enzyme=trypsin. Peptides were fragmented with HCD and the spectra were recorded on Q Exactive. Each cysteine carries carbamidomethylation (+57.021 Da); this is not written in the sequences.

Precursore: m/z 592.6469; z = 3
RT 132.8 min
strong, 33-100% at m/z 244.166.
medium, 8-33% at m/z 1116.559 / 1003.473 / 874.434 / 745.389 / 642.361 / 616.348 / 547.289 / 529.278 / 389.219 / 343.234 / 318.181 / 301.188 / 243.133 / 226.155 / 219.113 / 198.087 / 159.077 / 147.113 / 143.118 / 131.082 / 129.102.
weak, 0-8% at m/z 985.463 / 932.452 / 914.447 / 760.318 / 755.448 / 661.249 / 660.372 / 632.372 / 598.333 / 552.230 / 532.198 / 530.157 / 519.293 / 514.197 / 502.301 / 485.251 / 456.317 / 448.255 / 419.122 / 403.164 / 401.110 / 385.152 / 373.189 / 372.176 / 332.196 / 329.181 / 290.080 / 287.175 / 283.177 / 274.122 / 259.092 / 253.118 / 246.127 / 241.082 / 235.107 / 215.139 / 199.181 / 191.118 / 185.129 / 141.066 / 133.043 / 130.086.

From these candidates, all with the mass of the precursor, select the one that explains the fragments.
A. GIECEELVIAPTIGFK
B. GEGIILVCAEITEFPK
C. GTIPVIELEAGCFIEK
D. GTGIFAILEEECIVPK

D, i.e. GTGIFAILEEECIVPK. The matched b and y ions number 1 for A, 2 for B, 2 for C and 13 for D.

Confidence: 99%
Interpreted peaks:
y1: 147.113
y2: 244.166
y3: 343.234
y4: 456.317
y5: 616.348
y6: 745.389
y7: 874.434
y8: 1003.473
y9: 1116.559
b2: 159.077
b4: 329.181
b6: 547.289
b7: 660.372
y1-H2O: 129.102
y1-NH3: 130.086
y2-H2O: 226.155
y8-H2O: 985.463
b2-H2O: 141.066
b3-H2O: 198.087
b6-H2O: 529.278
b7-H2O: 642.361
b8-H2O: 755.448
a2: 131.082
a4: 301.188
a6: 519.293
a7: 632.372
internal-AI: 185.129
internal-FA-CO: 191.118
internal-LE-CO: 215.139
internal-FA: 219.113
internal-EE-H2O: 241.082
internal-LE: 243.133
internal-CI-CO: 246.127
internal-EE: 259.092
internal-CI: 274.122
internal-EC: 290.080
internal-GIF: 318.181
internal-IFA: 332.196
internal-LEE: 372.176
internal-CIV: 373.189
internal-ECI-H2O: 385.152
internal-GIFA: 389.219
internal-EEC-H2O: 401.110
internal-ECI: 403.164
internal-EEC: 419.122
imm C(cam): 133.043